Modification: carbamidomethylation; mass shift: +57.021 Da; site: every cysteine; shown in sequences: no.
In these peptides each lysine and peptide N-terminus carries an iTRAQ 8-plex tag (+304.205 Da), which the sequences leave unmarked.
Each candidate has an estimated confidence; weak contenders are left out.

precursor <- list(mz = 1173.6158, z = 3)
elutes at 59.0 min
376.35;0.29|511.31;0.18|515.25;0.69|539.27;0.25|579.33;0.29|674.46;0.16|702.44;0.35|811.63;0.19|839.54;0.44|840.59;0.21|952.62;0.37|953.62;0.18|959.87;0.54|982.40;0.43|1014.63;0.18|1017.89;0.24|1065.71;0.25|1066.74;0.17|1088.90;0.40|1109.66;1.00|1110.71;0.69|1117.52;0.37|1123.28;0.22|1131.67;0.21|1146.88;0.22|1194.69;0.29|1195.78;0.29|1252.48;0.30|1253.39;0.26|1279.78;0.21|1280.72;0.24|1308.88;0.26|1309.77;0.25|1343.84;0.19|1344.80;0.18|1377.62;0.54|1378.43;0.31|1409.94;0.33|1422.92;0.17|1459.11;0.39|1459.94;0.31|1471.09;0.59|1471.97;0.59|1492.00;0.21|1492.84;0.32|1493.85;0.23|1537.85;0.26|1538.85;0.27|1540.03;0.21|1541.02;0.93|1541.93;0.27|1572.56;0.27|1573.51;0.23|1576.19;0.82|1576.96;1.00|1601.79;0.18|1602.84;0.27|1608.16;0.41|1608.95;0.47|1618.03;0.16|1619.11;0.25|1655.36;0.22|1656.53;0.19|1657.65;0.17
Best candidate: AYYHLLEQVAPRGDEEGIPAVVIDM[+15.9949]SGLR (prob. 90%)
Modified residues: oxidation on M25 | Elemental formula: C149[13C]7H248N41[15N]O48S | Calculated mass: 3517.8182 Da | Bonds covered: 12 of 28 | Order not shown by the fragments: Q8-A10, P11-D14, I18-D24, M25-R29
Peak labels:
376.35;0.29 "b1"|511.31;0.18 "a2"|515.25;0.69 "?"|539.27;0.25 "b2"|579.33;0.29 "y5"|674.46;0.16 "a3"|702.44;0.35 "b3"|811.63;0.19 "?"|839.54;0.44 "b4"|840.59;0.21 "b4 M+1"|952.62;0.37 "b5"|953.62;0.18 "b5 M+1"|959.87;0.54 "b14²⁺"|982.40;0.43 "?"|1014.63;0.18 "?"|1017.89;0.24 "?"|1065.71;0.25 "b6"|1066.74;0.17 "b6 M+1"|1088.90;0.40 "b16²⁺"|1109.66;1.00 "?"|1110.71;0.69 "?"|1117.52;0.37 "b17²⁺"|1123.28;0.22 "?"|1131.67;0.21 "?"|1146.88;0.22 "?"|1194.69;0.29 "b7"|1195.78;0.29 "?"|1252.48;0.30 "?"|1253.39;0.26 "?"|1279.78;0.21 "?"|1280.72;0.24 "?"|1308.88;0.26 "?"|1309.77;0.25 "?"|1343.84;0.19 "y13"|1344.80;0.18 "y13 M+1"|1377.62;0.54 "?"|1378.43;0.31 "?"|1409.94;0.33 "?"|1422.92;0.17 "?"|1459.11;0.39 "?"|1459.94;0.31 "?"|1471.09;0.59 "b24²⁺"|1471.97;0.59 "?"|1492.00;0.21 "?"|1492.84;0.32 "b10"|1493.85;0.23 "b10 M+1"|1537.85;0.26 "?"|1538.85;0.27 "?"|1540.03;0.21 "?"|1541.02;0.93 "?"|1541.93;0.27 "?"|1572.56;0.27 "y28²⁺"|1573.51;0.23 "?"|1576.19;0.82 "?"|1576.96;1.00 "?"|1601.79;0.18 "y15"|1602.84;0.27 "?"|1608.16;0.41 "?"|1608.95;0.47 "?"|1618.03;0.16 "?"|1619.11;0.25 "?"|1655.36;0.22 "?"|1656.53;0.19 "?"|1657.65;0.17 "?"

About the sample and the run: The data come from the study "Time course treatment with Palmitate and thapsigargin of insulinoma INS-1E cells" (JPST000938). The sample was obtained from Rattus rattus. Experimental condition: material: INS-1E insulinoma cells; strain: INS-1E. Cleaved with trypsin. Peptides were fragmented with CID and the spectra were recorded on LTQ Orbitrap Velos. The fragment scans are low resolution (about ±0.5 m/z).